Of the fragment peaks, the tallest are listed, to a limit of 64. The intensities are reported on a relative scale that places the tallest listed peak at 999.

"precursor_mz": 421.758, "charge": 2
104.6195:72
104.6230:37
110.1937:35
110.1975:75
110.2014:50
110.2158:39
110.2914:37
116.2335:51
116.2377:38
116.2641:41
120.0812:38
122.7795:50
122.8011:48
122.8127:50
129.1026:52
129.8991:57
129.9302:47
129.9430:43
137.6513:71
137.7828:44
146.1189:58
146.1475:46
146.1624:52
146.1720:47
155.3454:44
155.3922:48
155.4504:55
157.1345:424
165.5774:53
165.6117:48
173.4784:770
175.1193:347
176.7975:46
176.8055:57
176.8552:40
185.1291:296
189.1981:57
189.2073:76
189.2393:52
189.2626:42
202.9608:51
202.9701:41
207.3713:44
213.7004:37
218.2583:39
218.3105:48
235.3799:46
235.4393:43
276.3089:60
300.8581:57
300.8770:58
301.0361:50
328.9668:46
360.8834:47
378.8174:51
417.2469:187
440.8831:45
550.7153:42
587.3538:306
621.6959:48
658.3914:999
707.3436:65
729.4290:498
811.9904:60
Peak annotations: a2 157.13 | y1 175.12 | b2 185.13 | y3 417.25 | y5 587.35 | y6 658.39 | y7 729.43
Candidate: LAAGILER (prob. 0.95)
Calculated monoisotopic mass: 841.5022 Da; Explained intensity: 46%; Bonds covered: 5 of 7; From protein: Predicted 3-dehydroquinate synthase (DVU_0461, Q72EV7); Position in protein: 108-115; Measured neutral mass: 841.501 Da

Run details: The sample was prepared from Nitratidesulfovibrio vulgaris str. Hildenborough. The sample: strain: Hildenborough DSM 644; material: whole cell pellet; treatment: no sulfamethoxazole; dose: 0 µM; medium: hydrogen, acetate, sulfate; time: day 31, late stationary phase; extract: tryptic digest of crude extract. Peptides were generated by digestion with trypsin. Peptides were fragmented with HCD and the spectra were recorded on Orbitrap Fusion.